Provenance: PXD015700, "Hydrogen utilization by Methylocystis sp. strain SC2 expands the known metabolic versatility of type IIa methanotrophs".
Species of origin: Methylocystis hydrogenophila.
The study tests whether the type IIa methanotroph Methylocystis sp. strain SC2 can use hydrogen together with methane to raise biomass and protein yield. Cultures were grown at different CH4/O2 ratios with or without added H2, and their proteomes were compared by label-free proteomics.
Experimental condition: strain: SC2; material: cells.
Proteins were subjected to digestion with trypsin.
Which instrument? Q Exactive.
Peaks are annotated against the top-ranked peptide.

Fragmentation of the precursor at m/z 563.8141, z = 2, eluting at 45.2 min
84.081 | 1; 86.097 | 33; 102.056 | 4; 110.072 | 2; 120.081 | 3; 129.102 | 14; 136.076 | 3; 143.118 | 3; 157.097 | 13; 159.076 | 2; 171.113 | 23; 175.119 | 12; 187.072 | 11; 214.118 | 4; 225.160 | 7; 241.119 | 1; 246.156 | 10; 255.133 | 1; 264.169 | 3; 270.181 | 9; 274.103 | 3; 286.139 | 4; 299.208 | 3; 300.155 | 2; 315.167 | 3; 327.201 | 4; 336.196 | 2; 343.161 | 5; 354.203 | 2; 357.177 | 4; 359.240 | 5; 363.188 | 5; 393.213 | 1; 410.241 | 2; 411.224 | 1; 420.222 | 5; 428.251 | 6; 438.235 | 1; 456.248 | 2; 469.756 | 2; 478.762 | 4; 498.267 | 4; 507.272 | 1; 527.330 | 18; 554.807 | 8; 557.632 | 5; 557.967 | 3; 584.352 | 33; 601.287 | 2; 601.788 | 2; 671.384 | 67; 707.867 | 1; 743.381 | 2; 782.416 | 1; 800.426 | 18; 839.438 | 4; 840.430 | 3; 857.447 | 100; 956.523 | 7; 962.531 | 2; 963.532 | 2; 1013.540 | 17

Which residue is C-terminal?
The residue is arginine (R).

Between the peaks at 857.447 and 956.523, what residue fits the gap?
A gap of 99.076 fits valine (V), residue mass 99.068.

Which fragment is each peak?
m/z 86.097: Imm-L/I
m/z 102.056: Imm-E
m/z 129.102: int. GV-CO
m/z 143.118: a2
m/z 157.097: int. GV
m/z 159.076: int. GE-CO
m/z 171.113: b2
m/z 175.119: y1
m/z 187.072: int. GE
m/z 214.118: int. GVG
m/z 246.156: y2
m/z 270.181: b3
m/z 274.103: int. GES
m/z 286.139: int. VGE
m/z 299.208: a4
m/z 327.201: b4
m/z 336.196: y7^2
m/z 343.161: int. GVGE
m/z 359.240: y3
m/z 420.222: y9-H2O^2
m/z 428.251: a5
m/z 438.235: b5-H2O
m/z 456.248: b5
m/z 469.756: y10-H2O^2
m/z 478.762: y10^2
m/z 498.267: y11-H2O^2
m/z 507.272: y11^2
m/z 527.330: y5
m/z 554.807: p-H2O^2
m/z 584.352: y6
m/z 671.384: y7
m/z 782.416: y8-H2O
m/z 800.426: y8
m/z 839.438: y9-H2O
m/z 857.447: y9
m/z 956.523: y10
m/z 1013.540: y11

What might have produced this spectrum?
LGVGESGPALAR [almost certain, 99%]